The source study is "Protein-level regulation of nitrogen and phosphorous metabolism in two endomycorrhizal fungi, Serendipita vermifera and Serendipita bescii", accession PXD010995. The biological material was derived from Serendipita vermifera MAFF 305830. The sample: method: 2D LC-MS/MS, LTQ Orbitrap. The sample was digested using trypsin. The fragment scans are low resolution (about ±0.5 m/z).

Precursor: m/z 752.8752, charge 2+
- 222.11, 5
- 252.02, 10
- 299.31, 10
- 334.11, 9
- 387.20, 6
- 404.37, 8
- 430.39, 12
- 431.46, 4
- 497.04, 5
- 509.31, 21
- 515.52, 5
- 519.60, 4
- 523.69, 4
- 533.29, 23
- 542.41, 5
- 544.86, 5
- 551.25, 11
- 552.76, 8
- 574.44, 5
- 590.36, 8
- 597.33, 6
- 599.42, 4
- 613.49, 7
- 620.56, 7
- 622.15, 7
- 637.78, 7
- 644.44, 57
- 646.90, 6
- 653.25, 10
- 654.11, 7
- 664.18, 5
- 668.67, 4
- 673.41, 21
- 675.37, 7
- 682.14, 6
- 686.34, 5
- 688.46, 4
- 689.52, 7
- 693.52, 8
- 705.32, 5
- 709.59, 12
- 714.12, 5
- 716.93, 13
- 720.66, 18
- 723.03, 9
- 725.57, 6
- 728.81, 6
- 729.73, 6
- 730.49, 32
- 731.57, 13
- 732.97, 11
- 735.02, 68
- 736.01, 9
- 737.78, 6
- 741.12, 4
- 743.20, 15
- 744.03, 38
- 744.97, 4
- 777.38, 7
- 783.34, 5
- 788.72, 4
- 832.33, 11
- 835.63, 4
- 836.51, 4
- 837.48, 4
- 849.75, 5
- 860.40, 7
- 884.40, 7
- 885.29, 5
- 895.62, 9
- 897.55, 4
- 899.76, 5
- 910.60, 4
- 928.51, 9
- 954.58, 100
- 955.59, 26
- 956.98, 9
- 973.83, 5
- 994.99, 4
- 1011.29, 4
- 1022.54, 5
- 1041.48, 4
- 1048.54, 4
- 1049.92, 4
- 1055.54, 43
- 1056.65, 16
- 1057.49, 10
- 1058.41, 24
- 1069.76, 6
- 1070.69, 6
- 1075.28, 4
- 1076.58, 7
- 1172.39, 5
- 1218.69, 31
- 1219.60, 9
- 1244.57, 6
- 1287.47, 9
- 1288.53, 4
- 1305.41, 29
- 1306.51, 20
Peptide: AQSYTPALNEPWK
Certainty: firm
Mods: none | Molecular formula: C69H101N17O21 | Calculated mass: 1503.7358 Da | Mass error: +0.0 ppm | Share of listed intensity explained: 37% | Backbone bonds with an ion: 5 of 12 | Taxon: Serendipita vermifera | Precursor neutral mass: 1503.736 Da
Assigned peaks:
mz,ion
430.39,y3
431.46,y3 13C
533.29,b5-H2O
551.25,b5
644.44,y11-H2O 2+
673.41,y5
744.03,prec-H2O 2+
832.33,b8
928.51,b9-H2O
954.58,y8
955.59,y8 13C
1055.54,y9
1056.65,y9 13C
1218.69,y10
1219.60,y10 13C